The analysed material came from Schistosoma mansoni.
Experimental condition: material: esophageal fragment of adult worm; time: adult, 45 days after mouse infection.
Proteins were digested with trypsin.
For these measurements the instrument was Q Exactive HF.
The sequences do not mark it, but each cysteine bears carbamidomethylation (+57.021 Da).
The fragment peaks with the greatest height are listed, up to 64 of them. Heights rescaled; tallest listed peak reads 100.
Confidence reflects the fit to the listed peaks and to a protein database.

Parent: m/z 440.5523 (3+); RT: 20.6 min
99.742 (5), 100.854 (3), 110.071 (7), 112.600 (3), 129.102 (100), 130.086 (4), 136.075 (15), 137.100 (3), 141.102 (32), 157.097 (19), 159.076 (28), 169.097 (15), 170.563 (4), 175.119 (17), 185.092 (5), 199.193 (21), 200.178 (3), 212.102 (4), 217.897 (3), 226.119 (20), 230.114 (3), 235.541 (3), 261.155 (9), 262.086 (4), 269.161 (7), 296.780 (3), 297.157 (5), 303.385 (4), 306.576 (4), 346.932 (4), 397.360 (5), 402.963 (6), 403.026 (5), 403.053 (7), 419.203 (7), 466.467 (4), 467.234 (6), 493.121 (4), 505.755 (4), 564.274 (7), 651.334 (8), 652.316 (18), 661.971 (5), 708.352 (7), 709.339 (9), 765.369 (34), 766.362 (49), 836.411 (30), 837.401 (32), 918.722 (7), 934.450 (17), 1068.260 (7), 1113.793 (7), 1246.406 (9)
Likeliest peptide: GVSAAPAGGPGHAN(deam)R
Confidence in the match: fairly high, 95%
Modified residues: deamidation on N14; Formula: C54H86N20O19; Error: -2.1 ppm; Share of listed intensity explained: 59%; Backbone bonds with an ion: 7 of 14; Neutral mass: 1318.635 Da
Matched peaks:
a2: 129.102
y8: 766.362
y9: 837.401
int. AP-28: 141.102
int. SA: 159.076
b3-18: 226.119
b2: 157.097
y6: 652.316
y10: 934.450
y1: 175.119
int. AP: 169.097
y7: 709.339
imm. H: 110.071
y9^2: 419.203
b4-18: 297.157
int. GGP: 212.102
int. SAA: 230.114